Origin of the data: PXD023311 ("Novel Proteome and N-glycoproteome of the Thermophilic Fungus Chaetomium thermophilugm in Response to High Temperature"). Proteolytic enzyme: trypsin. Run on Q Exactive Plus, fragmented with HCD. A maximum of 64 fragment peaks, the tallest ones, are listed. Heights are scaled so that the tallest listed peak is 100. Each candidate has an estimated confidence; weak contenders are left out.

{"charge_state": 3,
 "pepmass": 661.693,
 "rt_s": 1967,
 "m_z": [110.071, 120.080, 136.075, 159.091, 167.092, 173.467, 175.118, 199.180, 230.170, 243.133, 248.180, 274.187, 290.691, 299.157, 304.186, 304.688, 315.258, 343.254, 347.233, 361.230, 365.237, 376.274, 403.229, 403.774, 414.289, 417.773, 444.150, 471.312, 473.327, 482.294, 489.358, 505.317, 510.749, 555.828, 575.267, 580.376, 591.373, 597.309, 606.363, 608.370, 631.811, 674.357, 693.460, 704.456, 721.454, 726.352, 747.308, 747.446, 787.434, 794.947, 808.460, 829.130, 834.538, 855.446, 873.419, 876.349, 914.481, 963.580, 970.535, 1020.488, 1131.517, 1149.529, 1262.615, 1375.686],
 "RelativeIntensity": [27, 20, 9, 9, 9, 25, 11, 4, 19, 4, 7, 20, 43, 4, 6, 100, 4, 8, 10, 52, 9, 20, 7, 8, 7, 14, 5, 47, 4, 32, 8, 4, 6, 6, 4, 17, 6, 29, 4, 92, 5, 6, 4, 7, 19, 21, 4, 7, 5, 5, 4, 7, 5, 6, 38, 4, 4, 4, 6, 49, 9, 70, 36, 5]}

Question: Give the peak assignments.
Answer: 175.118 is y1 +R; 274.187 is y2 +V; 403.229 is y3 +E; 597.309 is y4 +H(+57.02); 299.157 is y4^2; 726.352 is y5 +E; 873.419 is y6 +F; 1020.488 is y7 +F; 510.749 is y7^2; 1149.529 is y8 +E; 575.267 is y8^2; 1262.615 is y9 +I; 631.811 is y9^2; 1375.686 is y10 +L; 343.254 is b1 +(+229.16)-I; 414.289 is b2 +A; 471.312 is b3 +G; 608.370 is b4 +H; 304.688 is b4^2; 721.454 is b5 +L; 361.230 is b5^2; 834.538 is b6 +I; 417.773 is b6^2; 963.580 is b7 +E; 482.294 is b7^2; 555.828 is b8^2 +F; 855.446 is b12^2; 1131.517 is y8-H2O; 315.258 is a1; 580.376 is a4; 693.460 is a5; 243.133 is internal IE; 110.071 is immonium H; 120.080 is immonium F; 230.170 is whole tag

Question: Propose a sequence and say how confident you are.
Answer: (+229.16)-IAGHLIEFFEH(+57.02)EVR (0.90)

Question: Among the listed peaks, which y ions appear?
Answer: y1, y2, y3, y4, y5, y6, y7, y8, y9 and y10.